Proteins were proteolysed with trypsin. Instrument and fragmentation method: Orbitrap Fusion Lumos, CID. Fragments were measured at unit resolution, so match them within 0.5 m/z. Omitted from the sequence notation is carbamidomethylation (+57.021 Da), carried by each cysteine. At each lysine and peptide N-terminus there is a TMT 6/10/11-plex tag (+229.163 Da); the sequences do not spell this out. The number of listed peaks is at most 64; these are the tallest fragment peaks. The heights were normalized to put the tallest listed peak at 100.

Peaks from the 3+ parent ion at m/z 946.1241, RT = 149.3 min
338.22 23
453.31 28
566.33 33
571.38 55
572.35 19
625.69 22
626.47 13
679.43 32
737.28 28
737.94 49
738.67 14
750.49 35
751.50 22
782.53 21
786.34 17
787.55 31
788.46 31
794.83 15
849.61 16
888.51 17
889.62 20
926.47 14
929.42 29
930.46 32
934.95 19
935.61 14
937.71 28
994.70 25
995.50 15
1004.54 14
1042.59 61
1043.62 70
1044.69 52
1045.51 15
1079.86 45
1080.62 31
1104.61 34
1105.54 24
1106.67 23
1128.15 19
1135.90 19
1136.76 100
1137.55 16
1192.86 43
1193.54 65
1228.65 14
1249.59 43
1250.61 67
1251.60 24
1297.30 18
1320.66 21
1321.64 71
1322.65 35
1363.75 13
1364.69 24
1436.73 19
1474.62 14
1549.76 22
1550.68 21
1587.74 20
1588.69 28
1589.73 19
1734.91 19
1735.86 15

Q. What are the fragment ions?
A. 338.22 (y2+ +YR), 453.31 (y3+ +D), 566.33 (y4+ +L), 679.43 (y5+ +L), 750.49 (y6+ +A), 849.61 (y7+ +V), 1249.59 (y11+), 625.69 (y11++), 1363.75 (y12+ +N), 782.53 (b4+), 1042.59 (b6+ +FI), 1228.65 (b8+ +GE), 1587.74 (b11+ +NMN), 794.83 (b11++), 994.70 (b15++), 1079.86 (b17++ +VA), 1192.86 (b19++ +LL), 929.42 (b5+ or b14++), 751.50 (y6+ 13C)

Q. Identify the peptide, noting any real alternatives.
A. NYQFFIGENMNPDGMVALLDYR - 99%

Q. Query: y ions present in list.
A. y2, y3, y4, y5, y6, y7, y11 and y12.